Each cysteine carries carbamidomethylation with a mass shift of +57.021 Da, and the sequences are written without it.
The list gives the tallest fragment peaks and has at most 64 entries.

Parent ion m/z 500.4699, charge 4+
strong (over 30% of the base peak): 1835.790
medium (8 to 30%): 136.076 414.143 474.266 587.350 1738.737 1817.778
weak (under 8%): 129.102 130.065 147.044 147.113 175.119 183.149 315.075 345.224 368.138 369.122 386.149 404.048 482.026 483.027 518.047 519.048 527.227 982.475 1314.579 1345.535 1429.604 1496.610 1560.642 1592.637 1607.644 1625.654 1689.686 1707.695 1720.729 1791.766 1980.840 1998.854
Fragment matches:
1835.790: y15
1817.778: y15-H2O
136.076: imm Y
1738.737: y14
1998.854: precursor
1625.654: y13
1607.644: y13-H2O
1720.729: y14-H2O
1496.610: y12
129.102: y1-H2O
147.113: y1
Call: YPIEHGIITNWDDMEK, carrying a calcium ion in place of two protons (+37.947 Da) at an undetermined site (confidence 0.40)
Neutral mass: 1997.850 Da

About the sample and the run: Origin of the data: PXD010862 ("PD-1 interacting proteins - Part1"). The sample is from Mus musculus. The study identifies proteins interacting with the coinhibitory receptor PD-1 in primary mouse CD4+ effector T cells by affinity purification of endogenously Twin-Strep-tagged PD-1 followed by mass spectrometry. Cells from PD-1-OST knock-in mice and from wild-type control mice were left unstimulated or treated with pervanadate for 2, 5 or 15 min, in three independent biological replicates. Recorded for this sample: material: CD4+ effector T cells; extract: Strep-Tactin affinity purification of PD-1 complexes. enzyme=trypsin. Which instrument? Orbitrap Fusion Lumos. The peak lists were processed by MaxQuant, which moves fragments of known charge to their 1+ m/z.